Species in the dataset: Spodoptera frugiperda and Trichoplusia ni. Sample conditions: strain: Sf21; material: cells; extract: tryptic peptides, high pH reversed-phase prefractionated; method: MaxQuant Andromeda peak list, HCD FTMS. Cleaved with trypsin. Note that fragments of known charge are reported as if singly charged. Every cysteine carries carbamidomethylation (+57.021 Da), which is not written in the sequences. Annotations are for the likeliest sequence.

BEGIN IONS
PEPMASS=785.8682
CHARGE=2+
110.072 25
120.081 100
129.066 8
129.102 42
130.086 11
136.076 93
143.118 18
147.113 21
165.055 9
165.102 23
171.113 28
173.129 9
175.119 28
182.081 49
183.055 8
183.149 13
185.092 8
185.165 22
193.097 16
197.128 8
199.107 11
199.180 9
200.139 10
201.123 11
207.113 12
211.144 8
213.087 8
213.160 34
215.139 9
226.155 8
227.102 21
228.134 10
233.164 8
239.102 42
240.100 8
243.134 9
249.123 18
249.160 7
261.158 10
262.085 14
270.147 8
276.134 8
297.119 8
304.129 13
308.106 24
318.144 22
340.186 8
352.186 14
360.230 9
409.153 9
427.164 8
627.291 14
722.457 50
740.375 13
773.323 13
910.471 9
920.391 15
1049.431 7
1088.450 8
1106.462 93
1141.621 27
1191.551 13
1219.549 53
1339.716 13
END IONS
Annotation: 120.081 imm. F; 136.076 imm. Y; 182.081 y1; 226.155 b2; 239.102 y2; 352.186 y3; 773.323 b7; 920.391 b8; 1049.431 b9; 1088.450 b10-H2O; 1106.462 b10; 1191.551 a11; 1219.549 b11
Peptide matches:
#1 KPETDDSFEGILGY, 0.99
Modified residues: none; Chemical formula: C70H103N15O26; Calculated mass: 1569.7199 Da; Precursor error: +1.3 ppm; Bonds covered: 8 of 13; Termini: one end was not made by the enzyme